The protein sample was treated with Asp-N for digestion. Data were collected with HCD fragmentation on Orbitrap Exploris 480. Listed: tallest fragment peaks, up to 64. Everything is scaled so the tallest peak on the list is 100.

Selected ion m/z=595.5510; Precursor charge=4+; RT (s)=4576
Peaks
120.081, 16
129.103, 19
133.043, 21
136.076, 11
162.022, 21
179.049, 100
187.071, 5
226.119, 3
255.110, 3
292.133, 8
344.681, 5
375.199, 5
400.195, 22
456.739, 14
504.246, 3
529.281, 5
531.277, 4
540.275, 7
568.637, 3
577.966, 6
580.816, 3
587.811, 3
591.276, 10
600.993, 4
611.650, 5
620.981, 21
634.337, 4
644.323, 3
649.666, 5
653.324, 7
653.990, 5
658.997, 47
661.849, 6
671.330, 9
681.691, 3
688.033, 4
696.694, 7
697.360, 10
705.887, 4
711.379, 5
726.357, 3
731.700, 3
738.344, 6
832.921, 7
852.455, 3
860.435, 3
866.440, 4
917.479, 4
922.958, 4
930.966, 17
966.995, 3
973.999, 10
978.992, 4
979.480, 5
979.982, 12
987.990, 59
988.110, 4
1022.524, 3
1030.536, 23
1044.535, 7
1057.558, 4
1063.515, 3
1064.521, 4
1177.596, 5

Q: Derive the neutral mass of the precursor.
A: Result 2378.175 Da; calc: (m/z − 1.00728) × 4.

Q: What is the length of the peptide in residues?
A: 19 residues long.

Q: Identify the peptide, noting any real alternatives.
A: DRVYHQLMGHRPQLENLLC[+57.0215]
Assignment confidence: very strong

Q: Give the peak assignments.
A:
179.05 y1
987.99 b16^2+
659.00 b16^3+
400.20 b6^2+
133.04 imm(C(cam))
620.98 b15^3+
930.97 b15^2+
456.74 b7^2+
979.98 b16-NH3^2+ isotope
136.08 imm(Y)
697.36 b11^2+
671.33 b5
292.13 y2
1044.54 b17^2+
696.69 b17^3+
653.32 b5-H2O
540.28 b13^3+
577.97 b14^3+
979.48 b16-NH3^2+
866.44 b14^2+
978.99 b16-H2O^2+
255.11 b2-NH3
226.12 int PQ